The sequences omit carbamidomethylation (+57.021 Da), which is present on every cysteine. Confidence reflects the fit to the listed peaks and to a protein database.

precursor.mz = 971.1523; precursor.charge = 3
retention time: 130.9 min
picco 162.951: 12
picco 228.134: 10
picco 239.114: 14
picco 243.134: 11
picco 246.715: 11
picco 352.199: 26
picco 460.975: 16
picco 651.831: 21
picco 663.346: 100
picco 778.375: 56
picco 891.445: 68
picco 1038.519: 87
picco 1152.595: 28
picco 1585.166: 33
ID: THLYTLVLNPDNSYEIFIDQSSVSR
Probability correct: 0.90
Share of listed intensity explained: 75%; Cleavages seen: 6 of 24; Precursor neutral mass: 2910.435 Da; Order taken from the database: T1-H2, Y4-I16, Q20-R25
Identified fragments:
int(LN): 228.134
b(2)+: 239.114
int(EI): 243.134
b(3)+: 352.199
y(6)+: 663.346
y(7)+: 778.375
y(8)+: 891.445
y(9)+: 1038.519

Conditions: The protease used was trypsin. Note that the instrument was Q Exactive.